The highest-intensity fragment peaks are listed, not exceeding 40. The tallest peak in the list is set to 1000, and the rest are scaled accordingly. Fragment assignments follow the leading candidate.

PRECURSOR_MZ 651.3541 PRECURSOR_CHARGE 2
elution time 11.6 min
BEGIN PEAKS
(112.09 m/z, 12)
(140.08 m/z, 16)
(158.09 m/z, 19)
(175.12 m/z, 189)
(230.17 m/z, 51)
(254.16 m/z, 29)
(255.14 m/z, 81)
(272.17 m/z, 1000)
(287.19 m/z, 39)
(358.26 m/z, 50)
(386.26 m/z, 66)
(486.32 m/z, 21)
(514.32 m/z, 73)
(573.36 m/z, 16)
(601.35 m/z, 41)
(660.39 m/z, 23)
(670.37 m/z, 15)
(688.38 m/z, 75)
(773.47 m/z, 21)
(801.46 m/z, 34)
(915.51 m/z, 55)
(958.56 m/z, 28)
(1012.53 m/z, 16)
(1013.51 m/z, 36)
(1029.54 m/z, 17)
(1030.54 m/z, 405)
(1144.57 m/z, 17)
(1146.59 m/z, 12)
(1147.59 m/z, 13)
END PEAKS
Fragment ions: y1 at 175.12 | y2 at 272.17 | b1 at 287.19 | b2 at 386.26 | b3 at 514.32 | b4 at 601.35 | b5 at 688.38 | b6 at 801.46 | b7 at 915.51 | b8 at 1030.54 | y1-NH3 at 158.09 | y2-H2O at 254.16 | y2-NH3 at 255.14 | b5-H2O at 670.37 | b8-H2O at 1012.53 | b8-NH3 at 1013.51 | a2 at 358.26 | a3 at 486.32 | a4 at 573.36 | a5 at 660.39 | a6 at 773.47 | imm. R-NH3 at 112.09 | whole tag at 230.17
Best candidate: (tmt)-GVQSSLNDPR
Certainty: 99%
Lower-ranked matches: none in contention
Modified residues: a TMT 6/10/11-plex tag on the N-terminus
Elemental formula: C51[13C]4H93N16[15N]O19
Calculated monoisotopic mass: 1300.6938 Da
Share of listed intensity explained: 96%
Bond coverage: 9 of 9
Protein: Retinol-binding protein 3 (RBP3, P10745)
Species: Homo sapiens
Peptide ends: one end was not made by the enzyme
Order taken from the database: none

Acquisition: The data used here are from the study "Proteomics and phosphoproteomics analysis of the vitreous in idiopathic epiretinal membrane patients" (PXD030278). Sample origin: Homo sapiens. The study characterizes the vitreous proteome and phosphoproteome of patients with idiopathic epiretinal membrane, compared with patients with idiopathic macular hole as controls, to find fibrosis-related biomarkers and therapeutic targets. Samples were TMT-labelled and pooled, with parallel reaction monitoring used for verification. Recorded for this sample: material: vitreous humor. Protein cleavage by trypsin. Recorded with HCD fragmentation (instrument: Orbitrap Exploris 480).